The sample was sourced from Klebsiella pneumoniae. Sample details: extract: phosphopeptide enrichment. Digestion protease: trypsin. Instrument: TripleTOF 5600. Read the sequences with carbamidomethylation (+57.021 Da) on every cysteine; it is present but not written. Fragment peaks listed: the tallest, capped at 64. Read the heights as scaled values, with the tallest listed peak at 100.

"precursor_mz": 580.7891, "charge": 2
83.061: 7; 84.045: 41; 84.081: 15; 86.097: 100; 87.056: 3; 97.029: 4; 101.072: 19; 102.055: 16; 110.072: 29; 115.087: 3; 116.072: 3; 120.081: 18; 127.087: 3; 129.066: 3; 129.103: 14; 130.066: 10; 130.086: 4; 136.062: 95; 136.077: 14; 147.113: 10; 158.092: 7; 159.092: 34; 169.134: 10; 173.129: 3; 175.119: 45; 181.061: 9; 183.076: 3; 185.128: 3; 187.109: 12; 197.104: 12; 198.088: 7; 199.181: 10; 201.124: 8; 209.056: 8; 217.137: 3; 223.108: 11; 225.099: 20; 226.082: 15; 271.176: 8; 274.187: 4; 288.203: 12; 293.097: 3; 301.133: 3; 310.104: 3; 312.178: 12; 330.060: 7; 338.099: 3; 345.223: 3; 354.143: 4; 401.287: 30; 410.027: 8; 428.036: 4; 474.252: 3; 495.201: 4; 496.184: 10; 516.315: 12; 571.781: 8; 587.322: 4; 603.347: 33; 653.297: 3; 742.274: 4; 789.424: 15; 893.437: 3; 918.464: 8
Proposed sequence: QNEWSDLLR (confidence 0.99)
Chemical formula: C50H77N15O17 | Calculated monoisotopic mass: 1159.5622 Da | Precursor error: +1.3 ppm | Matched intensity: 52% | Backbone bonds with an ion: 7 of 8 | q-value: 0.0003 | Observed mass: 1159.564 Da | Order taken from the database: Q1-N2
Fragment assignments:
84.045,Imm-E-H2O
86.097,Imm-L/I
87.056,Imm-N
101.072,a(1)+
102.055,Imm-E
158.092,y(1)-NH3+
159.092,Imm-W
175.119,y(1)+
225.099,b(2)-H2O+
226.082,b(2)-NH3+
271.176,y(2)-NH3+
288.203,y(2)+
354.143,b(3)-H2O+
401.287,y(3)+
516.315,y(4)+
571.781,p-H2O++
603.347,y(5)+
742.274,b(6)-H2O+
789.424,y(6)+
918.464,y(7)+